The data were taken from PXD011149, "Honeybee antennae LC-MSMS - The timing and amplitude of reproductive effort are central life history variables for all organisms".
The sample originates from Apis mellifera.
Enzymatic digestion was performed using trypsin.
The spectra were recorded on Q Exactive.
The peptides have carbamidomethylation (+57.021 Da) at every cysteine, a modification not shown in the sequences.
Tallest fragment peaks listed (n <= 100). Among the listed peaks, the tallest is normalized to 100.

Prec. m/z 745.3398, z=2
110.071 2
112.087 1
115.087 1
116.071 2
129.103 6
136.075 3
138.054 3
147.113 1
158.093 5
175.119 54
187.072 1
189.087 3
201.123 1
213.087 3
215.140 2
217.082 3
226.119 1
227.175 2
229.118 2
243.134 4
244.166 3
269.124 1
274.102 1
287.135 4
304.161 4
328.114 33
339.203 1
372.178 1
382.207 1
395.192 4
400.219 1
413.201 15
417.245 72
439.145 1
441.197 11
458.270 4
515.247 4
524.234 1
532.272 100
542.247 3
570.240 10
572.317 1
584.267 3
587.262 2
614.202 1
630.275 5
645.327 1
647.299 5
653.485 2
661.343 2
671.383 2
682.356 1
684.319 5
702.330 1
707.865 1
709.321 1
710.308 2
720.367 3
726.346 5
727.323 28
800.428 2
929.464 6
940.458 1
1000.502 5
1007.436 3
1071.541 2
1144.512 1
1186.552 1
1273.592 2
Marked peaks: {"175.12": "y1 +R", "458.27": "y4 +PVS", "572.32": "y5 +N", "671.38": "y6 +V", "800.43": "y7 +E", "929.46": "y8 +E", "1000.50": "y9 +A", "1071.54": "y10 +A", "1186.55": "y11 +D", "1273.59": "y12 +S", "217.08": "b2 +SE", "158.09": "y1-NH3", "189.09": "a2", "112.09": "immonium R-NH3"}
Matches:
* SESDAAEEVNPVSR [0.99]
Modifications: none
Chemical formula: C59H96N18O27
Calculated mass: 1488.6692 Da
Error: -2.8 ppm
Explained intensity: 19%
Backbone bonds with an ion: 10 of 13
From protein: Double-stranded RNA-binding protein Staufen homolog 2 isoform X1 (LOC551666, A0A7M7GS10)
Location: 508-521
Precursor neutral mass: 1488.665 Da
Stretches of unproven order: S1-E2, P11-S13